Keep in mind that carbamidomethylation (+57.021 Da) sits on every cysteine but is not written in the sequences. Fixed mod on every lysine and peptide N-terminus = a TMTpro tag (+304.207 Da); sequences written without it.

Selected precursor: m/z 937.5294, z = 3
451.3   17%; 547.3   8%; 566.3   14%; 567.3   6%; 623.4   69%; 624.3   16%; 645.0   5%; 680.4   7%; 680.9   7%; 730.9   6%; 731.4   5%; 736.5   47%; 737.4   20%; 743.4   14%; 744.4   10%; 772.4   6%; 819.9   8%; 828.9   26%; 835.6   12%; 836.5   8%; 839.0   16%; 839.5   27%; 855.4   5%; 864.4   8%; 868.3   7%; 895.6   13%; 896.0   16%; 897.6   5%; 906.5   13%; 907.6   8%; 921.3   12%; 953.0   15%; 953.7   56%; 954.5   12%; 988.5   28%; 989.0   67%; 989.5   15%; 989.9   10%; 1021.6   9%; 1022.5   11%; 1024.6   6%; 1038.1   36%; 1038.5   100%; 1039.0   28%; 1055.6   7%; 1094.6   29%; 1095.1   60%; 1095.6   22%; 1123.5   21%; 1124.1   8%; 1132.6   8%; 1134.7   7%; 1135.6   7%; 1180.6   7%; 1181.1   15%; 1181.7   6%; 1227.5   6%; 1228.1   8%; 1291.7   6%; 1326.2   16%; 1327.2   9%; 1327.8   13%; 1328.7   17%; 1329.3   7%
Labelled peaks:
| m/z | ion |
|---|---|
| 451.3 | y1 |
| 566.3 | y2 |
| 567.3 | y2 M+1 |
| 623.4 | y3 |
| 624.3 | y3 M+1 |
| 645.0 | b6^2 |
| 680.4 | b7^2 |
| 730.9 | b8^2 |
| 736.5 | y4 |
| 835.6 | y5 |
| 836.5 | y5 M+1 |
| 839.5 | b10^2 |
| 896.0 | b11^2 |
| 906.5 | y6 |
| 907.6 | y6 M+1 |
| 953.0 | b12^2 |
| 989.0 | b13^2 |
| 1021.6 | y7 |
| 1038.5 | b14^2 |
| 1094.6 | b15^2 |
| 1123.5 | b16^2 |
| 1134.7 | y8 |
| 1181.1 | b17^2 |
Ranked matches:
1. KFGFAEATTDLDAVLGDK [99%]
Mods: only the fixed ones
Molecular formula: C109[13C]21H207N23[15N]6O38
Calculated monoisotopic mass: 2809.5683 Da
Bond coverage: 11 of 17
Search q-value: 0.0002
Protein's organism: Streptomyces formicae
Stretches of unproven order: K1-E6, T9-D10

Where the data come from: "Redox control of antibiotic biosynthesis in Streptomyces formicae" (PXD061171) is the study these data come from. Origin (species): Streptomyces formicae. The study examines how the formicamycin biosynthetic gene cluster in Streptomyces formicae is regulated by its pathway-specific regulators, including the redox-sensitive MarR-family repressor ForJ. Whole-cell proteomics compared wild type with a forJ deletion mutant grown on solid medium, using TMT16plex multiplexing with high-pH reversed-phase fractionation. Sample conditions: material: whole-cell biomass; medium: SFM agar; time: 5 days growth. The peptides come from proteins digested with trypsin. Mass spectrometer Orbitrap Eclipse, fragmentation CID. Fragment masses are of low resolution, good to about 0.5 m/z.